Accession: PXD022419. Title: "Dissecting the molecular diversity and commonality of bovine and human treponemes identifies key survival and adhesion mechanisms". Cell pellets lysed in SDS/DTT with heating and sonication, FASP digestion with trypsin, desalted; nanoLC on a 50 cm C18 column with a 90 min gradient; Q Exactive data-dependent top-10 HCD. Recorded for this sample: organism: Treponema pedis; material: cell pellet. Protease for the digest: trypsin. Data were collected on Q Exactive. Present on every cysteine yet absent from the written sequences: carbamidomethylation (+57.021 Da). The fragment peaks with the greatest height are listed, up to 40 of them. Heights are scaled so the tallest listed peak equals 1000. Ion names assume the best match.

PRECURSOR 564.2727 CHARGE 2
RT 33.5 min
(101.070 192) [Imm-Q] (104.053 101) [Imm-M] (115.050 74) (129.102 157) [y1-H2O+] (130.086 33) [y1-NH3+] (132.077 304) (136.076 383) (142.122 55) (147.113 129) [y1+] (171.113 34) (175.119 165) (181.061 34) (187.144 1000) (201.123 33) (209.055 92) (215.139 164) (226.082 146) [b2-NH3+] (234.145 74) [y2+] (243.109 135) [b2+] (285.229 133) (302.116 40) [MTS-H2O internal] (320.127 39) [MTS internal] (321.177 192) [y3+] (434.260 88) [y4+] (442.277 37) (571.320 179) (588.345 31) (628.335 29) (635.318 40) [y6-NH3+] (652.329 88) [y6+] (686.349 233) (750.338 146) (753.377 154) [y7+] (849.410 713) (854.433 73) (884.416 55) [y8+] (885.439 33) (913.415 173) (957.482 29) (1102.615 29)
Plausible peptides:
1. NQMTSMLSSK via the M+1 peak: very likely
2. TLYDEM(ox)IAR: long shot
Chemical formula: C44H79N13O17S2 | Calculated monoisotopic mass: 1125.5158 Da